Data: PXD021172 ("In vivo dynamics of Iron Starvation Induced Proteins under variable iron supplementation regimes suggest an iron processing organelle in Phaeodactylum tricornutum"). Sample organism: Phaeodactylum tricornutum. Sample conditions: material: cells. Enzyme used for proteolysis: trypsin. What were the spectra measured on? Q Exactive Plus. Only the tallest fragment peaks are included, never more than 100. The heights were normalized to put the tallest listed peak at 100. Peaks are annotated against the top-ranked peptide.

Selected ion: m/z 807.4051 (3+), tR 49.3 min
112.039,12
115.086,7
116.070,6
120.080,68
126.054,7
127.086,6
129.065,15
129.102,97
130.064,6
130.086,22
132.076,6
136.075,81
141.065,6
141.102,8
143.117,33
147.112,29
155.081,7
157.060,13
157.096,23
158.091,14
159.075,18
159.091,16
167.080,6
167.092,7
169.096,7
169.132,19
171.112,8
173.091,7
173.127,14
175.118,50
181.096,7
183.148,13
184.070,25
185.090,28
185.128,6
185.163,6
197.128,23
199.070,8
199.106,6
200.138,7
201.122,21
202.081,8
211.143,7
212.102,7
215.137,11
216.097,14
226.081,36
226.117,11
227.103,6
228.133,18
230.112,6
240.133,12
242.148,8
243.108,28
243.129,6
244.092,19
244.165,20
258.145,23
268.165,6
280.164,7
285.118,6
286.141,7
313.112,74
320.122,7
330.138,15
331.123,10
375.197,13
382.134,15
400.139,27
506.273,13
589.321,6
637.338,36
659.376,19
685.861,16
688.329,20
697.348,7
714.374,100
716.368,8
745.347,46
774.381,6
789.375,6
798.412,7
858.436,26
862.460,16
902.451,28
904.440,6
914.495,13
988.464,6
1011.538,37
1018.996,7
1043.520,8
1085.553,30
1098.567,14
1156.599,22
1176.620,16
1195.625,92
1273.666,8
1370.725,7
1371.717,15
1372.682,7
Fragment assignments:
120.080 → imm. F
158.091 → y1-NH3
175.118 → y1
659.376 → y7
774.381 → b8
902.451 → b9
1043.520 → b20-H2O^2+
1371.717 → b13
Candidate: RTPGFSGAQLENLM(+15.99)NEAAISAAR
Confidence: 60%
Observed mass: 2419.193 Da